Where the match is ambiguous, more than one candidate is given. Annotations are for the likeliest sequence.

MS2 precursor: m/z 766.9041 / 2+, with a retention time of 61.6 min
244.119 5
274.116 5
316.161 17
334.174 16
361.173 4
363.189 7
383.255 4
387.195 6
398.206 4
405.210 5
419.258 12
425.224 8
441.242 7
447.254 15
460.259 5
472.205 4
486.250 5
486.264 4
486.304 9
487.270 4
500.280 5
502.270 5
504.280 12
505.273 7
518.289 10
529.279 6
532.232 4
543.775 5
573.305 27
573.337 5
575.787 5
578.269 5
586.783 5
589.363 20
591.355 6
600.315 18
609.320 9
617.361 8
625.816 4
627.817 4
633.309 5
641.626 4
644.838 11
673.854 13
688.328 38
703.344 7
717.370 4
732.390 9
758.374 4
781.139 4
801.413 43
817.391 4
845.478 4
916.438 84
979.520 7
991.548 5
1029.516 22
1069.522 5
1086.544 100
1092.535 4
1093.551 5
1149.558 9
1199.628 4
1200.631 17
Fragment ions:
316.161 → b3-H2O
334.174 → b3
405.210 → SFLG internal
447.254 → b4
486.264 → b5-H2O
502.270 → y4
504.280 → b5
543.775 → y10++
573.305 → y5
589.363 → a6
600.315 → y11++
617.361 → b6
673.854 → y12++
688.328 → y6
717.370 → y13++
732.390 → b7
758.374 → prec-NH3++
801.413 → y7
845.478 → b8
916.438 → y8
1029.516 → y9
1069.522 → y10-NH3
1086.544 → y10
1199.628 → y11
Peptide candidates:
#1 VSFLGLDLDAQQAR (prob. 99%)
Molecular formula: C67H109N19O22; Precursor error: -3.8 ppm; Matched intensity: 66%; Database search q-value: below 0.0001; Order not shown by the fragments: Q11-R14

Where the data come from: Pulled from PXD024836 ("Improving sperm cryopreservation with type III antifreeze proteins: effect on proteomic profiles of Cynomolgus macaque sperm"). Protease for the digest: trypsin. The data come from timsTOF Pro.